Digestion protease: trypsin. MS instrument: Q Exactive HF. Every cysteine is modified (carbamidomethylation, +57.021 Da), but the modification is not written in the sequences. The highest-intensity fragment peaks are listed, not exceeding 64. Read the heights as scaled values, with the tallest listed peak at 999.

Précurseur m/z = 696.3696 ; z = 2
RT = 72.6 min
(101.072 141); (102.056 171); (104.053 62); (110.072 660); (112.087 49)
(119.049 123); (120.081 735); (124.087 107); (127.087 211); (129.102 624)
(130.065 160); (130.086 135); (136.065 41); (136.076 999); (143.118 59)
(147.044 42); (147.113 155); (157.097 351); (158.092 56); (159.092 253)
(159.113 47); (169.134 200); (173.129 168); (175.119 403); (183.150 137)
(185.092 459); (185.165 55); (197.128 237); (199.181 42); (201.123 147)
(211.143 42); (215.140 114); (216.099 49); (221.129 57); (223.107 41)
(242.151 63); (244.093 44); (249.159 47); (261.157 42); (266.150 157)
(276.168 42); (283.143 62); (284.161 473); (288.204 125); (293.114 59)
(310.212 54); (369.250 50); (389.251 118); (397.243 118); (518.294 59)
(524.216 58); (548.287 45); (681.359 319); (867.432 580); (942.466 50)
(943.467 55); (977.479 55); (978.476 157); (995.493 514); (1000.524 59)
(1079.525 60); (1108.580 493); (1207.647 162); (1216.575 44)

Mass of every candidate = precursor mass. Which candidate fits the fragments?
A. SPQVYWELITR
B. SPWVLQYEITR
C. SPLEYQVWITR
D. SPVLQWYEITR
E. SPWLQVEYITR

SPVLQWYEITR, option D.

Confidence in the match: 99%
Marked peaks: 175.119 is y1, 276.168 is y2, 389.251 is y3, 518.294 is y4, 681.359 is y5, 867.432 is y6, 995.493 is y7, 1108.580 is y8, 1207.647 is y9, 185.092 is b2, 284.161 is b3, 397.243 is b4, 158.092 is y1-NH3, 977.479 is y7-H2O, 978.476 is y7-NH3, 266.150 is b3-H2O, 157.097 is a2, 369.250 is a4, 169.134 is internal-PV-CO, 197.128 is internal-PV, 215.140 is internal-IT, 242.151 is internal-LQ, 293.114 is internal-YE, 310.212 is internal-PVL, 101.072 is immonium Q, 102.056 is immonium E, 112.087 is immonium R-NH3, 136.076 is immonium Y, 159.092 is immonium W